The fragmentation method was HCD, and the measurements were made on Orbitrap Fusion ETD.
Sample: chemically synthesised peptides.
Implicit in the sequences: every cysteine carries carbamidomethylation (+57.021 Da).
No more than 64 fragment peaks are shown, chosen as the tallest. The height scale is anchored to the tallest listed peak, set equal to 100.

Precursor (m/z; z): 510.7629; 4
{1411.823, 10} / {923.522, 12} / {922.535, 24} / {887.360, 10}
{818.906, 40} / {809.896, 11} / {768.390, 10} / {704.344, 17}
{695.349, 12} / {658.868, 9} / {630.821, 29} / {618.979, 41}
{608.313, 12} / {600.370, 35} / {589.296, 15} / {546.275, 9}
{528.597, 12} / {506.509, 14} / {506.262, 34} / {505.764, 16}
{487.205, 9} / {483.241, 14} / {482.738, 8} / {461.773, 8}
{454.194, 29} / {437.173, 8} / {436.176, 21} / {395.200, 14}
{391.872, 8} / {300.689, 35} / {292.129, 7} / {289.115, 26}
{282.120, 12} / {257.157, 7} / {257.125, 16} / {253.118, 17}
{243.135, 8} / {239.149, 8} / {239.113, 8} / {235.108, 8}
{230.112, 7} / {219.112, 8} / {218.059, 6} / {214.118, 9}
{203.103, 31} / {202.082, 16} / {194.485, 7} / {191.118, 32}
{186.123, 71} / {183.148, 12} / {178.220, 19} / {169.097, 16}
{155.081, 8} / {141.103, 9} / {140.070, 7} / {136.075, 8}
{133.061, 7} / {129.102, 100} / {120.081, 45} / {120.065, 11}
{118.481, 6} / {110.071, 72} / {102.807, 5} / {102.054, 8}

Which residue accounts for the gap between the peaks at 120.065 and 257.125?
Observed 137.060, residue mass 137.059, matched to histidine (H).

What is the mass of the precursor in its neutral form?
2039.022 Da = 4 × (m/z − 1.00728).

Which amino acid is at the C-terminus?
T (threonine).

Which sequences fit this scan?
GKAFTQFSHLTVHESIHT - 99%

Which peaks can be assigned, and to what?
m/z 110.071: immonium H
m/z 186.123: b2
m/z 120.081: b3-H2O^2
m/z 618.979: y16^3
m/z 818.906: y14^2
m/z 506.262: prec-H2O^4
m/z 191.118: internal-AF-CO
m/z 630.821: y11^2
m/z 704.344: y12^2
m/z 257.125: y2
m/z 169.097: b2-NH3
m/z 506.509: prec-NH3^4
m/z 528.597: b14^3
m/z 695.349: y12-H2O^2
m/z 120.065: y1
m/z 809.896: y14-H2O^2
m/z 768.390: y13^2
m/z 546.275: y14^3
m/z 239.113: y2-H2O
m/z 219.112: internal-AF
m/z 391.872: y10^3
m/z 235.108: internal-FS
m/z 102.054: y1-H2O
m/z 239.149: b3-H2O
m/z 230.112: internal-TQ
m/z 257.157: b3

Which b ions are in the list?
b2, b3 and b14.

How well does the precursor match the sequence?
From the calculated m/z, 510.7629, an error of 0.0 ppm follows.

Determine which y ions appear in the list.
y1, y2, y10, y11, y12, y13, y14 and y16.

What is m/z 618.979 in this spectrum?
m/z 618.979 is due to y16^3, that is, the last 16 residues (AFTQFSHLTVHESIHT), charge 3+.